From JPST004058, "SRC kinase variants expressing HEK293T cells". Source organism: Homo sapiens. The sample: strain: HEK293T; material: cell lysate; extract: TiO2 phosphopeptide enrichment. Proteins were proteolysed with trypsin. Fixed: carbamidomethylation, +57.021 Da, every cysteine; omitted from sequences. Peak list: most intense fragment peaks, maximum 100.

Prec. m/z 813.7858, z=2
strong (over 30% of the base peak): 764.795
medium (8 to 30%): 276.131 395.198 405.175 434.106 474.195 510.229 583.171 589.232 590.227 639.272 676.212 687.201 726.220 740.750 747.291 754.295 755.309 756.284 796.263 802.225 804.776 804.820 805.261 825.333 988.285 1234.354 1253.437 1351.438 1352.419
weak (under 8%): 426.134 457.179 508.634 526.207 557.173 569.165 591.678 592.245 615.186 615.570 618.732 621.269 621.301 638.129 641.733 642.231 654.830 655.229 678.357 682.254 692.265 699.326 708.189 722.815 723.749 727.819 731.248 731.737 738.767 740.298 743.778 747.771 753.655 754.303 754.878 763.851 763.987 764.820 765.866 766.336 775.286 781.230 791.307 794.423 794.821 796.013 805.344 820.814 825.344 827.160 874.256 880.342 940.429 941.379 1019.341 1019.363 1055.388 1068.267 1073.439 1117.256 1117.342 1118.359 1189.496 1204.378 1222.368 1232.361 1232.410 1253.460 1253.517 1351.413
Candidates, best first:
- FQES[+79.9663]DDADEDYGR (99%)
Theoretical neutral mass: 1625.5519 Da
Error: +3.2 ppm
Intensity explained: 44%
Protein's organism: Homo sapiens
Labelled peaks: 276.131 [b2+]; 395.198 [y3+]; 405.175 [b3+]; 474.195 [b4-H3PO4+]; 510.229 [y4+]; 589.232 [b5-H3PO4+]; 621.269 [y5-H2O+]; 639.272 [y5+]; 676.212 [y11++]; 687.201 [b5+]; 731.248 [y12-H2O++]; 731.737 [y12-NH3++]; 754.303 [y6+]; 764.795 [precursor-H3PO4++]; 775.286 [b7-H3PO4+]; 802.225 [b6+]; 804.776 [precursor-H2O++]; 805.261 [precursor-NH3++]; 825.333 [y7+]; 988.285 [b8+]; 1019.363 [b9-H3PO4+]; 1055.388 [y9+]; 1117.342 [b9+]; 1204.378 [y10-H2O+]; 1222.368 [y10+]; 1232.361 [b10+]; 1253.460 [y11-H3PO4+]; 1351.438 [y11+]